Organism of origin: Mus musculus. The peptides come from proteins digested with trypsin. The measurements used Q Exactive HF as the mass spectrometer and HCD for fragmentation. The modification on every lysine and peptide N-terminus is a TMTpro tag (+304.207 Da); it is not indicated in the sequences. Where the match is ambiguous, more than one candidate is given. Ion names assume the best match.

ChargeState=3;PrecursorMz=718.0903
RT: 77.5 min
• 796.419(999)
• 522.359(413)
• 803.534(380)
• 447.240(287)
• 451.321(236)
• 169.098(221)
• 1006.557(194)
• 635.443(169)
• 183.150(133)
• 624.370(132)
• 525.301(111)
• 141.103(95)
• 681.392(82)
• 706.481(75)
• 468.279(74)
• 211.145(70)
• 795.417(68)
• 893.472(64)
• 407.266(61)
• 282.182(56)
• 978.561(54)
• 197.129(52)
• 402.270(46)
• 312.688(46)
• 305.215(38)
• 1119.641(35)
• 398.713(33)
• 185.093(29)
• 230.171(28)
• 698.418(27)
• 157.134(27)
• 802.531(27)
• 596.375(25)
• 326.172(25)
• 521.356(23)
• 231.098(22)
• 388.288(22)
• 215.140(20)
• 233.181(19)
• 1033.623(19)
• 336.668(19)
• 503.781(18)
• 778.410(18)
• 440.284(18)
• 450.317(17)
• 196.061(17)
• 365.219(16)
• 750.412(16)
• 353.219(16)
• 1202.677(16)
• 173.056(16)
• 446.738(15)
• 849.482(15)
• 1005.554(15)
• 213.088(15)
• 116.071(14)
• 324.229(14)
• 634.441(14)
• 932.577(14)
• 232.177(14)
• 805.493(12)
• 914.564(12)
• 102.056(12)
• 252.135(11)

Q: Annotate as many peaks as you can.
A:
imm E	102.056
internal PA-CO	141.103
internal PA	169.098
internal GD	173.056
internal PI-CO	183.150
internal DP-CO	185.093
internal LT-H2O	197.129
internal PI	211.145
internal DP	213.088
internal LT	215.140
internal TE	231.098
internal PAI	282.182
intact tag	305.215
internal PIL	324.229
internal DPI	326.172
internal PAIA	353.219
y5++	402.270
a1	440.284
y1	451.321
b1	468.279
y2	522.359
b2	525.301
a3	596.375
b3	624.370
y3	635.443
b4	681.392
y4	706.481
b5-H2O	778.410
b5	796.419
y5	803.534
b6	893.472
y6-H2O	914.564
y6	932.577
a7	978.561
b7	1006.557
y7	1033.623
b8	1119.641
b9-H2O	1202.677

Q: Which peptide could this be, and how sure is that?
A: YGVGDPILTEPAIAK (almost certain, 99%)

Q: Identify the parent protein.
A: Titin (Ttn, A2ASS6), residues 21257 to 21271.

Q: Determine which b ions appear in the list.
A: b1, b2, b3, b4, b5, b6, b7 and b8.